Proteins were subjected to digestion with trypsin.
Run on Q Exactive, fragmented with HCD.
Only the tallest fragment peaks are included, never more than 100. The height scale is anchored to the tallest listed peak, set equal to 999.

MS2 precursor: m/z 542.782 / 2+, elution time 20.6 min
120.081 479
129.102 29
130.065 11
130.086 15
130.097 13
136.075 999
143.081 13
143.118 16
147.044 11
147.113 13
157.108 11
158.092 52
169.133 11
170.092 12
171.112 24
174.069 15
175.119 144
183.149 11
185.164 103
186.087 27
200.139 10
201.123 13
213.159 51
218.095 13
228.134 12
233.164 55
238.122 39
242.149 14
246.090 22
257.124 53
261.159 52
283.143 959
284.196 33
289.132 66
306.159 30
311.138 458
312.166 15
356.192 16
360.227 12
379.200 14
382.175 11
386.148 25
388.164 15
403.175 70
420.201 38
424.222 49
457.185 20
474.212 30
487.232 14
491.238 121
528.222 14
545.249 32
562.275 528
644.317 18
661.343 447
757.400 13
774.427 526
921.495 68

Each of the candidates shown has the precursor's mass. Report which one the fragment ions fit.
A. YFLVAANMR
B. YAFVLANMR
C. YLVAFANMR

A

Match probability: 0.99
Assignments:
mz,ion
175.119,y1+
306.159,y2+
420.201,y3+
491.238,y4+
562.275,y5+
661.343,y6+
774.427,y7+
921.495,y8+
311.138,b2+
424.222,b3+
157.108,y1-H2O+
158.092,y1-NH3+
289.132,y2-NH3+
403.175,y3-NH3+
474.212,y4-NH3+
545.249,y5-NH3+
644.317,y6-NH3+
757.400,y7-NH3+
379.200,y7-NH3++
283.143,a2+
143.081,AA internal
143.118,VA-CO internal
171.112,VA internal
185.164,LV-CO internal
186.087,AN internal
213.159,LV internal
218.095,NM-CO internal
233.164,FL-CO internal
242.149,VAA internal
246.090,NM internal
257.124,AAN internal
261.159,FL internal
284.196,LVA internal
356.192,VAAN internal
360.227,FLV internal
388.164,AANM internal
120.081,Imm-F
136.075,Imm-Y